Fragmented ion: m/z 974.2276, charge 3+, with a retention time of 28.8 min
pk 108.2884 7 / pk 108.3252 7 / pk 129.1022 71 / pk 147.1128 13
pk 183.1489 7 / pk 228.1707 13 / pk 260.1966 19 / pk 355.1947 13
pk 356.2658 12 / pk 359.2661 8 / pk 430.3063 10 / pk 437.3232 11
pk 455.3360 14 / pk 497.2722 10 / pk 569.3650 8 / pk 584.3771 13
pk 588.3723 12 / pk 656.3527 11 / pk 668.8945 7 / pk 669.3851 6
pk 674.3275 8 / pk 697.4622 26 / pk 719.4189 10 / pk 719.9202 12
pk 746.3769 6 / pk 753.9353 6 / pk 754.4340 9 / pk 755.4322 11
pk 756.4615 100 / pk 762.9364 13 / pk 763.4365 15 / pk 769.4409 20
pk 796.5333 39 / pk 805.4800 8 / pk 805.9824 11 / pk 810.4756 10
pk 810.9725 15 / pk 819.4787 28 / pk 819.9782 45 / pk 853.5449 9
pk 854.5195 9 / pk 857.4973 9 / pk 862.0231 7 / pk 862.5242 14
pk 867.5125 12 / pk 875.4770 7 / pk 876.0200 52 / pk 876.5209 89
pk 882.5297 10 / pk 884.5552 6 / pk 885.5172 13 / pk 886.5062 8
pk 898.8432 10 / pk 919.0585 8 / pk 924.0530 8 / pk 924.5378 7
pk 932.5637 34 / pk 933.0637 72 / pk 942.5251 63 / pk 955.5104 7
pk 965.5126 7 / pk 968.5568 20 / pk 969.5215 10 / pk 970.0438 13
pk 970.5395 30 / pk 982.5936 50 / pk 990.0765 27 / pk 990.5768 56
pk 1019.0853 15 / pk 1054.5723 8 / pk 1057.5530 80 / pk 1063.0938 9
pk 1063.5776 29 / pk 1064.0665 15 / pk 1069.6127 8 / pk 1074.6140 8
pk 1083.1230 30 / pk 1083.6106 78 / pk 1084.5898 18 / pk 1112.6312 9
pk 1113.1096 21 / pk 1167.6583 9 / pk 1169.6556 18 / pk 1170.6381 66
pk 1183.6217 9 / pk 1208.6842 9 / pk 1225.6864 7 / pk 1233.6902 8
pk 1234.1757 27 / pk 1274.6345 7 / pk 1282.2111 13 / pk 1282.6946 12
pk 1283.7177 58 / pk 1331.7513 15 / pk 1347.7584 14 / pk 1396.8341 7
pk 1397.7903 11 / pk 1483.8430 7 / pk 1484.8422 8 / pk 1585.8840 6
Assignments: 147.11 [y1 +K], 260.20 [y2 +L], 359.27 [y3 +V], 430.31 [y4 +A], 588.37 [y6 +GT], 756.46 [y8 +PA], 942.53 [y10 +GE], 1057.55 [y11 +D], 1170.64 [y12 +L], 1283.72 [y13 +L], 1483.84 [y15 +SL], 970.04 [y19(2+)], 228.17 [b2 +KV], 356.27 [b3 +K], 455.34 [b4 +V], 584.38 [b5 +E], 697.46 [b6 +I], 796.53 [b7 +V], 853.54 [b8 +G], 982.59 [b9 +E], 1208.68 [b11 +PE], 668.89 [b12(2+) +K], 719.42 [b13(2+) +T], 762.94 [b14(2+) +S], 819.48 [b15(2+) +L], 876.02 [b16(2+) +L], 932.56 [b17(2+) +L], 990.08 [b18(2+) +D], 129.10 [y1-18], 1054.57 [y21-17(2+)], 437.32 [b4-18], 753.94 [b14-18(2+)], 810.48 [b15-18(2+)], 810.97 [b15-17(2+)], 867.51 [b16-17(2+)], 924.05 [b17-17(2+)], 968.56 [p-17(3+)], 497.27 [int PAGTAV], 719.92 [b13(2+) M+1], 754.43 [b14-18(2+) M+1], 763.44 [b14(2+) M+1], 819.98 [b15(2+) M+1], 876.52 [b16(2+) M+1], 933.06 [b17(2+) M+1], 990.58 [b18(2+) M+1], 1484.84 [y15 M+1]
Match: KVKVEIVGEPEKTSLLLDGEPAGTAVLK (confidence 0.99)
PTMs: none
Formula: C131H226N32O42
Calculated mass: 2919.6532 Da
Error: +2.6 ppm
Intensity explained: 65%
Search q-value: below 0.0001
Organism: Akkermansia muciniphila
Neutral mass: 2919.661 Da
Residues the ladder does not order: K1-V2, P10-E11, G19-E20, P21-A22, G23-T24

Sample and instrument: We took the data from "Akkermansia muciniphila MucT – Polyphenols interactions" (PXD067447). The sample originates from Akkermansia muciniphila ATCC BAA-835. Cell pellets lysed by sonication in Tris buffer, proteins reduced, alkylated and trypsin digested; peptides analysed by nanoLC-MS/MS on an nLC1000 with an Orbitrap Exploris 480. Proteins were digested with trypsin. Note that the data were acquired on Orbitrap Exploris 480 with HCD fragmentation.